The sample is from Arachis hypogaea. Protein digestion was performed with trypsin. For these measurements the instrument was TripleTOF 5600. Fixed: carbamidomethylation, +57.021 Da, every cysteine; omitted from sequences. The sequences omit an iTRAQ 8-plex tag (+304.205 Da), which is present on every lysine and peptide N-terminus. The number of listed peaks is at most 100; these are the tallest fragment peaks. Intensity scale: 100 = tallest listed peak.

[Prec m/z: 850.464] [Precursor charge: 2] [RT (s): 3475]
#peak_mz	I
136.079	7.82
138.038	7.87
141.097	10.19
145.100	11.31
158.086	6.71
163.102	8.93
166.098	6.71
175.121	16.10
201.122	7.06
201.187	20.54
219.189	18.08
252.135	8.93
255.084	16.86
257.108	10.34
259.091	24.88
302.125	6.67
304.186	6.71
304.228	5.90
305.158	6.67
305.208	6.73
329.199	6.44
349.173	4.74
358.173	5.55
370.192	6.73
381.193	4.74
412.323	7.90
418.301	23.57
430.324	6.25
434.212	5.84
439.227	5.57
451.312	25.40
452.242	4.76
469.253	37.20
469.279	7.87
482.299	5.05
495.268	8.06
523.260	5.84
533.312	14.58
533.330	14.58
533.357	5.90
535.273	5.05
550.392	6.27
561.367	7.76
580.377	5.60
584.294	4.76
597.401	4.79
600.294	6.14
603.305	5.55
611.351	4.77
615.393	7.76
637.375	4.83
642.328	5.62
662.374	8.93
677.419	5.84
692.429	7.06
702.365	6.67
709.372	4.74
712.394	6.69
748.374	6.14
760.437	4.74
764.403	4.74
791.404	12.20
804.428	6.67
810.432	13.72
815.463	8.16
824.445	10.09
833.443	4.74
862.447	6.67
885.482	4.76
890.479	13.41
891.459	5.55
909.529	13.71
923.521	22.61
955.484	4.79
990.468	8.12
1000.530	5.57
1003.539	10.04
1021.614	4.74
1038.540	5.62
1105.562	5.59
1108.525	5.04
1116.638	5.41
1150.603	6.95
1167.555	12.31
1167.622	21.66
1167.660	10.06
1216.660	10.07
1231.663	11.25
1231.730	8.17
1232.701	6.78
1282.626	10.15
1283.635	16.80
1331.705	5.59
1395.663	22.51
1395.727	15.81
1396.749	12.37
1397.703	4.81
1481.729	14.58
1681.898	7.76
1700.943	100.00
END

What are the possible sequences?
LDEEVILDFFR
Confidence: 0.99
Runners-up: none

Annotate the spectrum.
175.121,y1
305.158,y2-NH3
418.301,b1
452.242,y3-NH3
469.253,y3
533.330,b2
584.294,y4
662.374,b3
791.404,b4
890.479,b5
909.529,y7
1116.638,b7
1150.603,y9-NH3
1167.622,y9
1231.663,b8
1282.626,y10

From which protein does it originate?
KIB1-4 beta-propeller domain-containing protein (Ahy_A05g021764, A0A445CYL2), residues 650 to 660 (other genes whose proteins hold it: 2).

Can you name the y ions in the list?
y1, y3, y4, y7, y9 and y10.

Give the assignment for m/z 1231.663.
The ion at m/z 1231.663 is b8, corresponding to the first 8 residues (LDEEVILD), charge 1+.